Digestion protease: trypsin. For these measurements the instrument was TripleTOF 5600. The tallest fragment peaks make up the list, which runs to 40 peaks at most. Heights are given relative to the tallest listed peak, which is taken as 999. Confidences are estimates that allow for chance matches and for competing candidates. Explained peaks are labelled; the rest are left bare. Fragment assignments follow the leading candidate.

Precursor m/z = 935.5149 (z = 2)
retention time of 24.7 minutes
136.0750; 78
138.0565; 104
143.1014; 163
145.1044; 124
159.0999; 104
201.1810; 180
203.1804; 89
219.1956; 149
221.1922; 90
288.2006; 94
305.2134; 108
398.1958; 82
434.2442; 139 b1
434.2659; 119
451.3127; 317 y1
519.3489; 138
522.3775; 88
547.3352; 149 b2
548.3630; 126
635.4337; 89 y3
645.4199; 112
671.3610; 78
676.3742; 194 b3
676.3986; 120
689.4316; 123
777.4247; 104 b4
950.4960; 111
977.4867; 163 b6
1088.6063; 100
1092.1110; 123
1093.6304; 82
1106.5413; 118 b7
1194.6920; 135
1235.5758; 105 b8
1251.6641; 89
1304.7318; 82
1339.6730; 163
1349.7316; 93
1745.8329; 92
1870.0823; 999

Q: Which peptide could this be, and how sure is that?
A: [+304.2054]-ELETAEEEIAK[+304.2054] [99%]

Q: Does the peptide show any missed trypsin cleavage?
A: No missed cleavages.